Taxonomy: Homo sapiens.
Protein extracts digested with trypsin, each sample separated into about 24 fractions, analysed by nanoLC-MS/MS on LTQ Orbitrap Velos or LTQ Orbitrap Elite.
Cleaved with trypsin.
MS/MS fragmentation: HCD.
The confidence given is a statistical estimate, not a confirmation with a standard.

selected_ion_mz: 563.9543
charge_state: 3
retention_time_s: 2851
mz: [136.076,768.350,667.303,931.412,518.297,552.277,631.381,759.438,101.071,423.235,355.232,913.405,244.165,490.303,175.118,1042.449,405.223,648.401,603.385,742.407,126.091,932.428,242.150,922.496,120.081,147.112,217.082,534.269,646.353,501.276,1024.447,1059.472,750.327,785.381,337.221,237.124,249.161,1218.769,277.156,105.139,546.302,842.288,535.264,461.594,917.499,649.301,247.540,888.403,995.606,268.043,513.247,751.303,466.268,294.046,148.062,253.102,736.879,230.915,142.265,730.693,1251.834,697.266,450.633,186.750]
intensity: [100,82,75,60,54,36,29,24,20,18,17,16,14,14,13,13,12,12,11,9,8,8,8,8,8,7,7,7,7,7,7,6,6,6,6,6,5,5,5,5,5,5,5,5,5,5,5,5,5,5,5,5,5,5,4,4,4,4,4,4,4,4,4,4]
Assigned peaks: y1 +R at 175.12 | y3 +TF at 423.24 | y4 +E at 552.28 | y5 +D at 667.30 | y6 +T at 768.35 | y7 +Y at 931.41 | y8 +Q at 1059.47 | b2 +(ac)-KA at 242.15 | b3 +L at 355.23 | b4 +Y at 518.30 | b5 +L at 631.38 | b6 +Q at 759.44 | b7 +Y at 922.50 | y3-H2O at 405.22 | y4-H2O at 534.27 | y7-H2O at 913.41 | y8-NH3 at 1042.45 | b3-H2O at 337.22 | b4-NH3 at 501.28 | b6-NH3 at 742.41 | a4 at 490.30 | a5 at 603.39 | int TD at 217.08 | int LY-CO at 249.16 | int LY at 277.16 | immonium Q at 101.07 | immonium F at 120.08 | immonium Y at 136.08
Best candidate: (ac)-KALYLQYTDETFR (almost certain, 99%)
Mods: acetylation on the N-terminus
Share of listed intensity explained: 77%
Bond coverage: 10 of 12
Organism: Homo sapiens
Residues whose order the peaks leave open: K1-A2, T11-F12